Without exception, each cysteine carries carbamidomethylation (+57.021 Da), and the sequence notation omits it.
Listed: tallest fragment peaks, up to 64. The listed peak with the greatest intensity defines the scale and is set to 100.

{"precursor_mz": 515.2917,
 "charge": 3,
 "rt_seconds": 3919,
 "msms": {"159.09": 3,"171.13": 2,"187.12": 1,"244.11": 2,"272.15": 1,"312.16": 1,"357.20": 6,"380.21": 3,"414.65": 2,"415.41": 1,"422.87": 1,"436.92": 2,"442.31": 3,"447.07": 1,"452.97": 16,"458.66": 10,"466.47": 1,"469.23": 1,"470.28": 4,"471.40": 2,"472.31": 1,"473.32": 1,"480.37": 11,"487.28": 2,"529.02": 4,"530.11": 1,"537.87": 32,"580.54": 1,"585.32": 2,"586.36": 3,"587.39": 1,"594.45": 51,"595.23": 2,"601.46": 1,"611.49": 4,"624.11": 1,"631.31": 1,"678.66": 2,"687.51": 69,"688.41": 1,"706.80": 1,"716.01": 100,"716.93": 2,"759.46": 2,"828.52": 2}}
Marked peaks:
  380.21 y7++
  480.37 y9++
  537.87 y10++
  594.45 y11++
  687.51 y12++
  458.66 y12+++
  716.01 y13++
  357.20 b3
  470.28 b4
  585.32 b5
  529.02 y10-H2O++
  442.31 a4
  452.97 y12-H2O+++ or y12-NH3+++
  159.09 immonium W
  471.40 b4 M+1
Top hit: IGWLDSLGTQIGKR
Reliability: 99%
Elemental formula: C69H114N20O20
Mass error: +0.9 ppm
Matched intensity: 87%
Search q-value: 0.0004
Order not fixed by the main ion series: S6-L7, G8-R14

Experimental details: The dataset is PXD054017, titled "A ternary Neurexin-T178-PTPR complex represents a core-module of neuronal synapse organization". Species in the dataset: Mus musculus and Rattus norvegicus. Proteolytic enzyme: trypsin. Which fragmentation method? CID. Low-resolution MS/MS; allow 0.5 m/z on fragment masses.